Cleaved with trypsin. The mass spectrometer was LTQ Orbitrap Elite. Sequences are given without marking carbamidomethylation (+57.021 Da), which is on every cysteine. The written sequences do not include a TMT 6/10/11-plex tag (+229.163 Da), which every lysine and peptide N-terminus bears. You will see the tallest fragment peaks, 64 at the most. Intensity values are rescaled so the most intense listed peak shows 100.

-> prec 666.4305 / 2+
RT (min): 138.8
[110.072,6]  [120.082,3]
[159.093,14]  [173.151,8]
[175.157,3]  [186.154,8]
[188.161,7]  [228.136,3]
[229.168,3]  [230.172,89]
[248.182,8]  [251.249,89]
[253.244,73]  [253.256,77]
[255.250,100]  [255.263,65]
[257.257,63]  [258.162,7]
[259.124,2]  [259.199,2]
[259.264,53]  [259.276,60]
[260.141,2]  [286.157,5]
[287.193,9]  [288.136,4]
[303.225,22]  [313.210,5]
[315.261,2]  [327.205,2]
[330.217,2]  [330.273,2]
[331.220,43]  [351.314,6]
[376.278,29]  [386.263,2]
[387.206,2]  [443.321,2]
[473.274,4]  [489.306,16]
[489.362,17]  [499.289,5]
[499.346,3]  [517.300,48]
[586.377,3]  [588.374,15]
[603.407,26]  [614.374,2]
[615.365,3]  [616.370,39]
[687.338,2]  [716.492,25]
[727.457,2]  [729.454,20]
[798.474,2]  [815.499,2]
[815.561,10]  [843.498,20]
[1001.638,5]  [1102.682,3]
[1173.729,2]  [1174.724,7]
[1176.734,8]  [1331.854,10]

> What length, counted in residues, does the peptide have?
Peptide length = 7 residues.

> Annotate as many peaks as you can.
376.278: y1, 489.362: y2, 603.407: y3, 716.492: y4, 815.561: y5, 1001.638: y6, 331.220: b1, 517.300: b2, 616.370: b3, 729.454: b4, 843.498: b5, 586.377: y3-NH3, 499.289: b2-H2O, 303.225: a1, 489.306: a2, 588.374: a3, 815.499: a5, 1331.854: precursor, 327.205: internal VLN, 159.093: Imm-W, 230.172: intact tag

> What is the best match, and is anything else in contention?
{"TWVLNIK": 0.98}

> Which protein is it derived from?
Vitellogenin domain-containing protein (MGAL_10B076141, A0A8B6HLJ4), residues 140 to 146 (shared; other genes: 1).

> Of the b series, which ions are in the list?
b1, b2, b3, b4 and b5.